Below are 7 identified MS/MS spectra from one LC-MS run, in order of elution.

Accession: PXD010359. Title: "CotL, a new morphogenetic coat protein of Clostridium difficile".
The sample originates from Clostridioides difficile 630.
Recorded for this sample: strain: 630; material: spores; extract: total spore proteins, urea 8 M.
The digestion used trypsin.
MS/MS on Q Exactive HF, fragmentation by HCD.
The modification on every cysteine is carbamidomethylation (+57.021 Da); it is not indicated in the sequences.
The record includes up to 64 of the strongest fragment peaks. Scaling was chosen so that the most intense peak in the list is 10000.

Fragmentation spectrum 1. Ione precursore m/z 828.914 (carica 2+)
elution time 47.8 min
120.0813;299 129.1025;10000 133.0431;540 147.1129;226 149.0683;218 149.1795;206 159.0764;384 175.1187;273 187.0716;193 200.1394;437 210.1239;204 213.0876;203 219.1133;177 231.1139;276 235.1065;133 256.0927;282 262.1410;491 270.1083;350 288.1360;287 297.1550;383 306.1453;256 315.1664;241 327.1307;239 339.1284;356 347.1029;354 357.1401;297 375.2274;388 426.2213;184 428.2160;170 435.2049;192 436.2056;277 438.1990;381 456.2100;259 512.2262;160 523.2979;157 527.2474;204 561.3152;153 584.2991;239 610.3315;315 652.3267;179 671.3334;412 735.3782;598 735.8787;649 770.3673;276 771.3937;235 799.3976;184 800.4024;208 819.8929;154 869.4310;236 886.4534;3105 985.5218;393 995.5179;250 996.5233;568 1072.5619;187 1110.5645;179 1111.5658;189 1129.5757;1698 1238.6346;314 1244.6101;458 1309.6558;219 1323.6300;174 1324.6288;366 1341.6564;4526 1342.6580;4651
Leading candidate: DAKPDGSVPNNWISR picked at isotope +1 (99%)
Modifications: none | Share of listed intensity explained: 52% | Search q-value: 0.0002 | Taxon: Clostridioides difficile
Peak assignments: 159.0764 (a2), 175.1187 (y1), 187.0716 (b2), 270.1083 (internal PDG), 297.1550 (b3-18), 315.1664 (b3), 357.1401 (internal PDGS), 456.2100 (internal PDGSV), 512.2262 (internal PNNW), 527.2474 (b5), 561.3152 (y4), 671.3334 (y12^2+), 735.3782 (y13^2+), 735.8787 (y13^2+ M+1), 770.3673 (b8), 771.3937 (y6-18), 819.8929 (prec-17^2+), 869.4310 (y7-17), 886.4534 (y7), 985.5218 (y8), 1072.5619 (y9), 1111.5658 (y10-18), 1129.5757 (y10), 1244.6101 (y11), 1324.6288 (y12-17), 1341.6564 (y12), 1342.6580 (y12 M+1)

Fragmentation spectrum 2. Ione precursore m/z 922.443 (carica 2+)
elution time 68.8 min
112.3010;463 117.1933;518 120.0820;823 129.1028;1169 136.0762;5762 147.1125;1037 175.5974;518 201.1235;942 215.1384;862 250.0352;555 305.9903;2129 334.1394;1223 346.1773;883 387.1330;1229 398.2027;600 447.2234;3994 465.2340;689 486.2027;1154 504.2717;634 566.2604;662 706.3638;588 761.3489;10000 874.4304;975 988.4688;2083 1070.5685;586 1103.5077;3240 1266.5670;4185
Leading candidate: LSYTIYN(deam)NIPCEVEK (85%)
Modifications: deamidation on N7 | Share of listed intensity explained: 80% | Taxon: Clostridioides difficile
Peak assignments: 129.1028 (y1-18), 136.0762 (immonium Y), 147.1125 (y1), 201.1235 (b2), 215.1384 (internal TI), 346.1773 (b3-18), 387.1330 (internal PCE), 447.2234 (b4-18), 465.2340 (b4), 486.2027 (internal PCEV), 761.3489 (y6), 874.4304 (y7), 988.4688 (y8), 1103.5077 (y9), 1266.5670 (y10)

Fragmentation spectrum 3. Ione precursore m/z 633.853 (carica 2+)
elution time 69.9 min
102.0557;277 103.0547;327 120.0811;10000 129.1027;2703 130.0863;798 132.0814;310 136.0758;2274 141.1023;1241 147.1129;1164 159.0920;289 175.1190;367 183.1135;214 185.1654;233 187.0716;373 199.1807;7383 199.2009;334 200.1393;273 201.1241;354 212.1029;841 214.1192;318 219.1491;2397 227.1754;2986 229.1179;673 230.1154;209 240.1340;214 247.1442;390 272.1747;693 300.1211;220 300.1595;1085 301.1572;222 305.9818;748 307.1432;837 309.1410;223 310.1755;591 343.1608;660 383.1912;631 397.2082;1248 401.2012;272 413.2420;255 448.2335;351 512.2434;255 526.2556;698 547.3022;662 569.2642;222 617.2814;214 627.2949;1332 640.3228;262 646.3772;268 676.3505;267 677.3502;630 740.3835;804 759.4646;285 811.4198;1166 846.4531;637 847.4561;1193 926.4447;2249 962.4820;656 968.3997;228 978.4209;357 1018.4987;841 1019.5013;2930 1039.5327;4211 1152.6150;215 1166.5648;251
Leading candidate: IIIDAITESYK picked at isotope +1 (99%)
Modifications: none | Share of listed intensity explained: 49% | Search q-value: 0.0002 | Taxon: Clostridioides difficile
Peak assignments: 102.0557 (immonium E), 129.1027 (y1-18), 130.0863 (y1-17), 136.0758 (immonium Y), 147.1129 (y1), 187.0716 (internal DA), 199.1807 (a2), 201.1241 (internal ID-28), 227.1754 (b2), 229.1179 (internal ID), 310.1755 (y2), 397.2082 (y3), 401.2012 (internal DAIT), 413.2420 (internal IIDA), 526.2556 (y4), 627.2949 (y5), 740.3835 (y6), 811.4198 (y7), 926.4447 (y8), 1039.5327 (y9), 1152.6150 (y10)

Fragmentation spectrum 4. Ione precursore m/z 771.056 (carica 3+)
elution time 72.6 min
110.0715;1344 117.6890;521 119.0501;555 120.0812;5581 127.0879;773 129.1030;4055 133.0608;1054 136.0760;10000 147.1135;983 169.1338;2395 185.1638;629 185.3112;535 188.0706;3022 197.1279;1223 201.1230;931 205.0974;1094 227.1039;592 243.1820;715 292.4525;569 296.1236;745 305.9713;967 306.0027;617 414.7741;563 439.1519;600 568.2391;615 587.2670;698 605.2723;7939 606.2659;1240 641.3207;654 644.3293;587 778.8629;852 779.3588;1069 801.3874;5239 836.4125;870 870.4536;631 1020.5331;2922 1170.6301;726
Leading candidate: KLNYTSELAFENVPVPCSNK picked at isotope +1 (90%)
Modifications: only the fixed ones | Share of listed intensity explained: 65% | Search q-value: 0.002 | Taxon: Clostridioides difficile
Peak assignments: 120.0812 (immonium F), 129.1030 (y1-18), 136.0760 (immonium Y), 147.1135 (y1), 169.1338 (internal VP-28), 197.1279 (internal VP), 587.2670 (y5-18), 605.2723 (y5), 801.3874 (y7), 836.4125 (b7), 1020.5331 (b9)

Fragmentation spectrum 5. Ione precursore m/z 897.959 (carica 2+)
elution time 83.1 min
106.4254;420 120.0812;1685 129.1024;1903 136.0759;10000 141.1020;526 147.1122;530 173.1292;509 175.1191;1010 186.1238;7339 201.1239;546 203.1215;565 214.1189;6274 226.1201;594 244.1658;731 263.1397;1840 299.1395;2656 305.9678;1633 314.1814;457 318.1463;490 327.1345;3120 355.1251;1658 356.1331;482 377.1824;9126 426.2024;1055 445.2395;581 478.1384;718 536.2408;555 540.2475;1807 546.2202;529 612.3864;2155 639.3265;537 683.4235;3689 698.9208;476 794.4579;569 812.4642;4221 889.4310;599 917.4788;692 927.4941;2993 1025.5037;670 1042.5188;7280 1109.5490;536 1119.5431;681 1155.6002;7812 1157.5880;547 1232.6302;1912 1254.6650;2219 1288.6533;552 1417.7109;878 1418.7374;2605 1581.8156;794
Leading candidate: NVYYVLDDEAPLNLR picked at isotope +1 (99%)
Modifications: none | Share of listed intensity explained: 75% | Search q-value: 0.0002 | Taxon: Clostridioides difficile
Peak assignments: 136.0759 (immonium Y), 175.1191 (y1), 186.1238 (a2), 214.1189 (b2), 263.1397 (internal VY), 299.1395 (internal YY-28), 327.1345 (internal YY), 377.1824 (b3), 426.2024 (internal VYY), 540.2475 (b4), 612.3864 (y5), 683.4235 (y6), 794.4579 (y7-18), 812.4642 (y7), 927.4941 (y8), 1025.5037 (y9-17), 1042.5188 (y9), 1155.6002 (y10), 1254.6650 (y11)

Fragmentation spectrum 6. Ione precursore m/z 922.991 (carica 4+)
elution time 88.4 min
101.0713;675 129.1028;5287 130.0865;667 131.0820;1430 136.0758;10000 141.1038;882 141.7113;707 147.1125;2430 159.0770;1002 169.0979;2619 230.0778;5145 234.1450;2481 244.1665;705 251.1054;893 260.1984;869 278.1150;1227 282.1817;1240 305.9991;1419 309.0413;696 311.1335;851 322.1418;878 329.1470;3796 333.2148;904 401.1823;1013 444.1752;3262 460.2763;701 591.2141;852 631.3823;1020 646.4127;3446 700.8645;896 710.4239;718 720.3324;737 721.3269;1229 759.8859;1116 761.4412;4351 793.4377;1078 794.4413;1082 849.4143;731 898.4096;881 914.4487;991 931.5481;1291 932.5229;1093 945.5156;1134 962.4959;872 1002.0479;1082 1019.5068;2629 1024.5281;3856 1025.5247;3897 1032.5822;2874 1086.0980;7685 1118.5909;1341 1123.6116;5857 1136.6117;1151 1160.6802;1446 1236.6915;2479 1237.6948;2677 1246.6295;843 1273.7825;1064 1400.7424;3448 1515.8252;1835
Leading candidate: SAYSSGKPAIGVGAGNTPAIIDDSADIKTAVN(deam)SILVSK (99%)
Modifications: deamidation on N32 | Share of listed intensity explained: 53% | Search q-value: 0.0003 | Taxon: Clostridioides difficile
Peak assignments: 129.1028 (y1-18), 130.0865 (y1-17), 131.0820 (a2), 136.0758 (immonium Y), 141.1038 (internal PA-28), 147.1125 (y1), 159.0770 (b2), 169.0979 (internal PA), 234.1450 (y2), 251.1054 (internal YS), 282.1817 (internal PAI), 322.1418 (b3), 333.2148 (y3), 646.4127 (y6), 759.8859 (b17^2+), 761.4412 (y7), 849.4143 (b9), 931.5481 (y9), 945.5156 (y18^2+), 962.4959 (b10), 1002.0479 (y19^2+), 1019.5068 (b11), 1032.5822 (y10), 1086.0980 (y21^2+), 1118.5909 (b12), 1136.6117 (y22^2+), 1160.6802 (y11), 1246.6295 (b14), 1273.7825 (y12)

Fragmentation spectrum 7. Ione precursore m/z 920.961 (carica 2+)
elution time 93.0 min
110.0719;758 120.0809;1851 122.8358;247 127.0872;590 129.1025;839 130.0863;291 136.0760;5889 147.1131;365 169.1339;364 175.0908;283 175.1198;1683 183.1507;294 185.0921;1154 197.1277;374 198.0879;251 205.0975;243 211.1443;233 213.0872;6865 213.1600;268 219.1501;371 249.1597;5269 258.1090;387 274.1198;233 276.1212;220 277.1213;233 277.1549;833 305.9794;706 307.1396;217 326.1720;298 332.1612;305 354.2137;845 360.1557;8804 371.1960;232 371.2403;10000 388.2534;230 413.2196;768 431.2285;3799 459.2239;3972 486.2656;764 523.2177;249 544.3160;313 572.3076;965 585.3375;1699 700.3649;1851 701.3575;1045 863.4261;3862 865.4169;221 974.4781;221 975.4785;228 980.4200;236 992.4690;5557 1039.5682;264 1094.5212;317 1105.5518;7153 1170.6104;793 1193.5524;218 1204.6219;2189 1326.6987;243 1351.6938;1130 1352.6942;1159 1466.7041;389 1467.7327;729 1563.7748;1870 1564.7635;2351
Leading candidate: YIPDFVIEYDVDPVR picked at isotope +1 (99%)
Modifications: none | Share of listed intensity explained: 80% | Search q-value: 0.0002 | Taxon: Clostridioides difficile
Peak assignments: 120.0809 (immonium F), 136.0760 (immonium Y), 169.1339 (internal PV-28), 175.1198 (y1), 183.1507 (internal IP-28), 185.0921 (internal PD-28), 197.1277 (internal PV), 211.1443 (internal IP), 213.0872 (internal PD), 213.1600 (internal VI), 249.1597 (a2), 277.1549 (b2), 326.1720 (internal IPD), 354.2137 (y3-17), 360.1557 (internal PDF), 371.2403 (y3), 459.2239 (internal PDFV), 486.2656 (y4), 572.3076 (internal PDFVI), 585.3375 (y5), 700.3649 (y6), 863.4261 (y7), 992.4690 (y8), 1105.5518 (y9), 1204.6219 (y10), 1351.6938 (y11), 1352.6942 (y11 M+1), 1466.7041 (y12), 1563.7748 (y13)